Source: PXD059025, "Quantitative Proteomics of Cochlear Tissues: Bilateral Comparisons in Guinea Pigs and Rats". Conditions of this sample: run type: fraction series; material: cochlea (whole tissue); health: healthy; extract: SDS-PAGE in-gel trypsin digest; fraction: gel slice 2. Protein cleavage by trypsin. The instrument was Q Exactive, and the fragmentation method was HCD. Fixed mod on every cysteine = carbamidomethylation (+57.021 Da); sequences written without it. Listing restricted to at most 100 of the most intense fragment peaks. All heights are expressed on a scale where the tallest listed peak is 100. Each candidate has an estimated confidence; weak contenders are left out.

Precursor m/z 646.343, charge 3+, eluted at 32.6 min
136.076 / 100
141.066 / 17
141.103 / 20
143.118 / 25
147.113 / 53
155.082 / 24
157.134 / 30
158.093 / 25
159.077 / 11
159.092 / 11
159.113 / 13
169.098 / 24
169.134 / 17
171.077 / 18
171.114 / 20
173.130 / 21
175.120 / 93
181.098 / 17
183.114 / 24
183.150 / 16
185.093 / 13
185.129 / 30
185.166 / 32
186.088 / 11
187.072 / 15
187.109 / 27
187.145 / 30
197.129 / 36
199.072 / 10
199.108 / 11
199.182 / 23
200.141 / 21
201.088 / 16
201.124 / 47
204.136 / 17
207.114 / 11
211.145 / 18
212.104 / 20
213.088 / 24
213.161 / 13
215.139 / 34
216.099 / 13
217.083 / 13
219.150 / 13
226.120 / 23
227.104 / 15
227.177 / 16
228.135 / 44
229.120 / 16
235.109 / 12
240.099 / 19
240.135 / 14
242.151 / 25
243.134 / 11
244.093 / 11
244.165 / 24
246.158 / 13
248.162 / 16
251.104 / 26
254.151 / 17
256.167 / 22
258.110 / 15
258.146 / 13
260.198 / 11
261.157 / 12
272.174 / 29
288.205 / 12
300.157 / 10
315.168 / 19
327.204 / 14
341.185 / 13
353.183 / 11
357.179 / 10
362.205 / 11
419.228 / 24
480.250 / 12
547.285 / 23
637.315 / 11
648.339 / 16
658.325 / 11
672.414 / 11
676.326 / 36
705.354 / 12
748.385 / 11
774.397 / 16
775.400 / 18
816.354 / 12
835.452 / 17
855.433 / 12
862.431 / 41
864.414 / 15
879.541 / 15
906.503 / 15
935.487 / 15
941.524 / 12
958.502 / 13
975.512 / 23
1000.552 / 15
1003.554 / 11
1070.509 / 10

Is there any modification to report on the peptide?
The answer is no.

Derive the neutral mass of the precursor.
The neutral mass is 1936.007 Da, from (m/z − 1.00728) × 3.

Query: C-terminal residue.
Lysine, written K.

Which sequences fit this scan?
GGIVQSGTYVLSVEQGNTK - 99%

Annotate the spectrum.
  136.08 immonium Y
  147.11 y1
  200.14 a3
  228.14 b3
  248.16 y2
  315.17 int VQS
  327.20 b4
  357.18 int VEQ
  362.21 y3
  419.23 y4
  547.29 y5
  658.33 y6-H2O
  676.33 y6
  775.40 y7
  862.43 y8
  975.51 y9

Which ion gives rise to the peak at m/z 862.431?
The m/z 862.431 peak is y8, meaning the last 8 residues (SVEQGNTK), charge 1+.

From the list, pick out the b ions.
b3 and b4.

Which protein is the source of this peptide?
Alpha-macroglobulin (Q60486, Cavia porcellus), residues 500 to 518.